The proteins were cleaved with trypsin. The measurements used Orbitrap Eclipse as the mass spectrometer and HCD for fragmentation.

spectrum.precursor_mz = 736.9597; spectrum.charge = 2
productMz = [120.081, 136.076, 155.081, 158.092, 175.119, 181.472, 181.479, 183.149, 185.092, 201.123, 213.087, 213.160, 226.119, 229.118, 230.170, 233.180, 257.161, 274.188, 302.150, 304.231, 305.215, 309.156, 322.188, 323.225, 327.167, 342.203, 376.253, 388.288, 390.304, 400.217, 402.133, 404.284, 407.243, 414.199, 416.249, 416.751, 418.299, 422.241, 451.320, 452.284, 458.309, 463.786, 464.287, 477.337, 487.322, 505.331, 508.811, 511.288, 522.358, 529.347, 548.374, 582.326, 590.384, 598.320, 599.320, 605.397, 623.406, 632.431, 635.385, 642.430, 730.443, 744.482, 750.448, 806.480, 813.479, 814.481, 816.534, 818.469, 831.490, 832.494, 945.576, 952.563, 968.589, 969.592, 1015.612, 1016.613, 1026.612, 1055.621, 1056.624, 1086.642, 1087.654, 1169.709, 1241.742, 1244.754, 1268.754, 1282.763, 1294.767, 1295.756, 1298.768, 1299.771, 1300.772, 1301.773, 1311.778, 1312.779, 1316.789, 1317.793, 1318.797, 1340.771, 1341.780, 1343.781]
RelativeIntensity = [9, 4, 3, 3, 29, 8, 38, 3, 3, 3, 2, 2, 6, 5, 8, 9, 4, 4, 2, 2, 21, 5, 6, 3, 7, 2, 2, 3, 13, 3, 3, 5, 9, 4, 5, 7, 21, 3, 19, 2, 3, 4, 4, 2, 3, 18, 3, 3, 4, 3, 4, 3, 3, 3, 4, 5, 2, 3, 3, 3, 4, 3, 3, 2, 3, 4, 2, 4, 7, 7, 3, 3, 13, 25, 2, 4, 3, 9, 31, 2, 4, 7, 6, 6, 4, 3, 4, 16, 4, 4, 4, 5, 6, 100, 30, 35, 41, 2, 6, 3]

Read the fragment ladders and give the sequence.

Since the precursor at m/z 736.9597 has charge 2+, its neutral mass is 1471.905 Da.

y ions read from the C-terminal end; the starting point is water plus a proton (19.018):
y1 175.119: +156.101 = R
y2 274.188: +99.069 = V
y4 458.309: +184.121 = maybe A + L/I; order not shown
y5 529.347: +71.038 = A
y6 642.430: +113.083 = L/I
y 968.589: +326.159 = an unresolved gap
y 1055.621: +87.032 = S
Remainder from the last y ion to MH+: 417.29 = L/I with the terminal +304.21

Here is the b series, read from the N-terminus and starting from a proton (1.007):
b1 418.299: +417.292 = L/I with the terminal +304.21
b2 505.331: +87.032 = S
b4 730.443: +225.112 = maybe P + Q; order not shown
b5 831.490: +101.047 = T
b7 1015.612: +184.122 = maybe A + L/I; order not shown
b8 1086.642: +71.030 = A
Difference between MH+ less water and the last b ion: 368.26 = an unresolved gap

b 1086.642 plus y 274.188 differs from the neutral mass plus two protons by 113.09 = L/I

From these steps alone: (+304.21)-LS{225.112}TLAALVR. L is written for L/I.

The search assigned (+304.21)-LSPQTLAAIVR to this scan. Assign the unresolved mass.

- PQ: calculated 225.111, observed 225.112
Total: 1471.905 Da calculated, 1471.905 Da from the precursor.

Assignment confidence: 99%
Assignments: y1-17 158.092 | y1 175.119 | y2-17 257.161 | y2 274.188 | cleaved tag 305.215 | a1 390.304 | b1 418.299 | y4 458.309 | a2 477.337 | b2-18 487.322 | b2 505.331 | y5 529.347 | y6 642.430 | b4 730.443 | b5-18 813.479 | b5 831.490 | b5 M+1 832.494 | y9 968.589 | b7 1015.612 | y10 1055.621 | b8 1086.642